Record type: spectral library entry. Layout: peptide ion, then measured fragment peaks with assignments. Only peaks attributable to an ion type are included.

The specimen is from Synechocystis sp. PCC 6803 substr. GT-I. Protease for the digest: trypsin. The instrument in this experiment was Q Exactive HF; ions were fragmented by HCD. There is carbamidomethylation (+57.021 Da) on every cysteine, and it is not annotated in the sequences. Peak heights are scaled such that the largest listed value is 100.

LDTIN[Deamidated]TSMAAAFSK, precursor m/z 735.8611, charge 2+
120.0812 = 6 = imm F | 129.1024 = 9 = y1-H2O | 147.1130 = 9 = y1 |
187.1442 = 45 = TI-CO internal | 189.0874 = 4 = TS internal | 197.1290 = 5 = TI-H2O internal |
201.1237 = 15 = a2 | 215.1395 = 14 = TI internal | 217.0821 = 11 = DT internal |
229.1184 = 54 = b2 | 234.1453 = 18 = y2 | 312.1553 = 47 = b3-H2O |
330.1661 = 77 = b3 | 381.2137 = 21 = y3 | 425.2397 = 9 = b4-H2O |
445.1933 = 5 = DTIN[Deamidated] internal | 452.2498 = 19 = y4 | 523.2875 = 19 = y5 |
594.3244 = 15 = y6 | 725.3652 = 13 = y7 | 812.3975 = 29 = y8 |
913.4437 = 31 = y9 | 1010.4634 = 13 = y10-H2O | 1028.4722 = 100 = y10 |
1141.5546 = 19 = y11 | 1242.6080 = 12 = y12 | 1357.6332 = 9 = y13
Reliability: 99%

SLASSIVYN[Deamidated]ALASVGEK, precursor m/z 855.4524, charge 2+
136.0759 = 3 = imm Y | 147.1129 = 4 = y1 | 159.0766 = 5 = AS internal |
173.1287 = 32 = a2 | 201.1236 = 43 = b2 | 254.1498 = 5 = b3-H2O |
258.1448 = 3 = y2-H2O | 270.1451 = 9 = SSI-H2O internal | 272.1607 = 24 = b3 |
288.1553 = 6 = SSI internal | 331.1974 = 3 = a4 | 333.1770 = 16 = y3 |
341.1822 = 14 = b4-H2O | 359.1925 = 13 = b4 | 387.2237 = 4 = SSIV internal |
428.2142 = 22 = b5-H2O | 432.2453 = 11 = y4 | 446.2244 = 7 = b5 |
519.2778 = 22 = y5 | 531.3138 = 5 = a6 | 541.2984 = 19 = b6-H2O |
559.3090 = 7 = b6 | 590.3148 = 19 = y6 | 640.3677 = 7 = b7-H2O |
658.3765 = 3 = b7 | 703.3997 = 16 = y7 | 774.4359 = 30 = y8 |
889.4626 = 62 = y9 | 1034.5156 = 5 = y10-H2O | 1052.5265 = 100 = y10 |
1133.5842 = 4 = y11-H2O | 1151.5948 = 76 = y11 | 1264.6803 = 17 = y12 |
1351.7119 = 13 = y13 | 1438.7427 = 10 = y14 | 1509.7832 = 5 = y15
Reliability: 99%

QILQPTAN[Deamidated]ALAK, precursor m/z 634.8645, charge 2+
101.0714 = 24 = a1 | 129.1024 = 10 = y1-H2O | 130.0865 = 9 = y1-NH3 |
145.0972 = 9 = TA-CO internal | 147.1129 = 24 = y1 | 173.0924 = 9 = TA internal |
214.1552 = 58 = a2 | 218.1500 = 11 = y2 | 224.1394 = 14 = b2-H2O |
225.1236 = 9 = b2-NH3 | 242.1499 = 63 = b2 | 331.2340 = 12 = y3 |
337.2233 = 13 = b3-H2O | 338.2072 = 14 = b3-NH3 | 355.2340 = 21 = b3 |
393.7219 = 7 = y8++ | 402.2713 = 25 = y4 | 448.7457 = 6 = y9-H2O++ |
465.2821 = 13 = b4-H2O | 517.3002 = 13 = y5 | 588.3349 = 8 = y6 |
625.8589 = 23 = p-H2O++ | 768.4276 = 7 = y8-H2O | 786.4359 = 100 = y8 |
897.4699 = 18 = y9-NH3 | 1027.5793 = 23 = y10
Reliability: 99%

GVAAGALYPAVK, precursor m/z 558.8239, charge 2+
84.0815 = 6 = imm K-NH3 | 86.0971 = 91 = imm L/I | 115.0870 = 28 = AA-CO internal |
129.1024 = 100 = a2 | 130.0866 = 5 = y1-NH3 | 136.0762 = 13 = imm Y |
143.0821 = 15 = AA internal | 147.1132 = 16 = y1 | 157.0974 = 94 = b2 |
169.0972 = 18 = PA internal | 171.1131 = 5 = VA internal | 185.1290 = 6 = AL internal |
200.1039 = 16 = AAG internal | 228.1346 = 87 = b3 | 246.1821 = 15 = y2 |
268.1651 = 19 = PAV internal | 271.1413 = 5 = AAGA internal | 271.1770 = 9 = a4 |
299.1732 = 11 = b4 | 399.2359 = 4 = a6 | 414.2715 = 94 = y4 |
427.2296 = 5 = b6 | 540.3188 = 16 = b7 | 577.3356 = 34 = y5 |
690.4203 = 31 = y6 | 761.4618 = 14 = y7 | 818.4777 = 84 = y8 |
889.5156 = 26 = y9 | 960.5450 = 20 = y10
Reliability: 99%

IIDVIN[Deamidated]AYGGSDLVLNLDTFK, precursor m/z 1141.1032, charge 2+
187.1079 = 11 = DV-CO internal | 199.1807 = 24 = a2 | 213.1604 = 7 = VI internal |
215.1030 = 10 = DV internal | 227.1756 = 25 = b2 | 229.1186 = 8 = ID internal |
300.1557 = 15 = IN[Deamidated]A internal | 328.1872 = 35 = IDV internal | 342.2026 = 100 = b3 |
395.2294 = 11 = y3 | 413.2754 = 44 = a4 | 441.2708 = 67 = b4 |
510.2553 = 17 = y4 | 554.3539 = 7 = b5 | 623.3400 = 10 = y5 |
737.3827 = 28 = y6 | 740.4225 = 7 = b7 | 850.4672 = 37 = y7 |
949.5370 = 13 = y8 | 1062.6221 = 11 = y9 | 1264.6738 = 9 = y11 |
1321.7052 = 14 = y12 | 1378.7214 = 50 = y13 | 1541.7850 = 65 = y14 |
1612.8138 = 19 = y15 | 1710.8329 = 9 = y16-NH3 | 1727.8513 = 74 = y16 |
1840.9338 = 30 = y17
Reliability: 99%